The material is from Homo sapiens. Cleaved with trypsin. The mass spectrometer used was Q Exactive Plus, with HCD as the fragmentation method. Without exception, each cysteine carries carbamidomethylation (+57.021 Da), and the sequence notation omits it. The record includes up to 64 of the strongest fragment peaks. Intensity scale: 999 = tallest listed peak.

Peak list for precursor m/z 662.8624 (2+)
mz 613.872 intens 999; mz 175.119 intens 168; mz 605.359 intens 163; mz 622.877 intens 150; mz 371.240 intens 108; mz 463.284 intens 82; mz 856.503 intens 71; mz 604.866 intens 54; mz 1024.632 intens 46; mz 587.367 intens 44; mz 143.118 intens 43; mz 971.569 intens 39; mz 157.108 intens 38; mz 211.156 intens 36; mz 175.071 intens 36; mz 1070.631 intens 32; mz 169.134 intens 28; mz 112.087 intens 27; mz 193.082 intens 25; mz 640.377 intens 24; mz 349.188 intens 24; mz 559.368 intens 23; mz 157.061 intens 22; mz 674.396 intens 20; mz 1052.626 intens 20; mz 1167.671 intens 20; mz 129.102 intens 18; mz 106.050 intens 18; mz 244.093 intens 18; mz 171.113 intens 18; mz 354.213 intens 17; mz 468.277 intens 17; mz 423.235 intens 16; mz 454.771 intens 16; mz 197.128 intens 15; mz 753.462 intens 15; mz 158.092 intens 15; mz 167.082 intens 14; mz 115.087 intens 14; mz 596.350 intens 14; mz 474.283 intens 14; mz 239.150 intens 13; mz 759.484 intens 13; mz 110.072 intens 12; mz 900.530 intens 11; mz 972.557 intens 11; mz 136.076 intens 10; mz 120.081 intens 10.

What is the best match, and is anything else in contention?
1) RVAFISLS[Phospho]PVR, almost certain

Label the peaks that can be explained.
m/z 175.119: y1
m/z 371.240: y3
m/z 474.283: b4
m/z 587.367: b5
m/z 674.396: b6
m/z 157.108: y1-H2O
m/z 158.092: y1-NH3
m/z 354.213: y3-NH3
m/z 640.377: y6-H3PO4
m/z 753.462: y7-H3PO4
m/z 900.530: y8-H3PO4
m/z 971.569: y9-H3PO4
m/z 1070.631: y10-H3PO4
m/z 239.150: b2-NH3
m/z 856.503: b8-H3PO4
m/z 1052.626: b10-H3PO4
m/z 559.368: a5
m/z 613.872: precursor-H3PO4^2
m/z 143.118: internal-VA-CO
m/z 169.134: internal-PV-CO
m/z 171.113: internal-VA
m/z 197.128: internal-PV
m/z 112.087: imm(R-NH3)
m/z 120.081: imm(F)

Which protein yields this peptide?
Ubinuclein-2 (UBN2, Q6ZU65), residues 6 to 16.

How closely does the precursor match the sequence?
Theoretical m/z = 662.8605, thus error = +2.9 ppm.

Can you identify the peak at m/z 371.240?
Peak m/z 371.240 -> y3: the last 3 residues (PVR), charge 1+.

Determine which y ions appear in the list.
y1 and y3.